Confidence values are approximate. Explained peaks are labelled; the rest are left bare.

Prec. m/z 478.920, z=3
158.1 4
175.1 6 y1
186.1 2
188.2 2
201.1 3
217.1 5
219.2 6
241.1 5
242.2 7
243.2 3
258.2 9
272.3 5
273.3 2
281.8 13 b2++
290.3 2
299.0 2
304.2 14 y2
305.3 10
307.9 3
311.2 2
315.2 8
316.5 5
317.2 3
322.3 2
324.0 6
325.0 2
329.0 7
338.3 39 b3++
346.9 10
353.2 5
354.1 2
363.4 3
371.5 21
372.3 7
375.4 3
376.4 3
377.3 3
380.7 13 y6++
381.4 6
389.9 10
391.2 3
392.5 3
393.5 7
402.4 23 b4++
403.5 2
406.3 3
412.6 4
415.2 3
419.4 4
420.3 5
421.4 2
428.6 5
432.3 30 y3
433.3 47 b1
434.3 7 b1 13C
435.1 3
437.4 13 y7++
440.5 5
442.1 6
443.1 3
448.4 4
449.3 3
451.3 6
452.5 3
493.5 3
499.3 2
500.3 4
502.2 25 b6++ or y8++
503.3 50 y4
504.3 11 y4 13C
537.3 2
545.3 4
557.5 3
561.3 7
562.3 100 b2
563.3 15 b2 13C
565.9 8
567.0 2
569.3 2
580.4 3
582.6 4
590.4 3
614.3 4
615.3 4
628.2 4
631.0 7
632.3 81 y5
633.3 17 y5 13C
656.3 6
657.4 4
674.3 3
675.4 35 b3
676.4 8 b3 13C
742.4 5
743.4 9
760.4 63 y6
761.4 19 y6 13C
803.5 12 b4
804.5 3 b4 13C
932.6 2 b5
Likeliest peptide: (+304.21)-QELQEAQER
Conf.: 99%
Could also be: none in contention
Molecular formula: C52[13C]7H99N18[15N]O22
Monoisotopic mass: 1433.7417 Da
Matched intensity: 65%
Bond coverage: 8 of 8
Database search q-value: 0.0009
Protein: Golgin subfamily A member 2 (Golga2, Q62839)
Residues: 673-681
Precursor neutral mass: 1433.738 Da
Order taken from the database: none

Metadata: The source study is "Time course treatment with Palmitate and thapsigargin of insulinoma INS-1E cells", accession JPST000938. Taxon: Rattus rattus. Experimental condition: material: INS-1E insulinoma cells; strain: INS-1E. Cleaved with trypsin. Mass spectrometer LTQ Orbitrap Velos, fragmentation CID. Expect fragment mass errors of up to 0.5 m/z.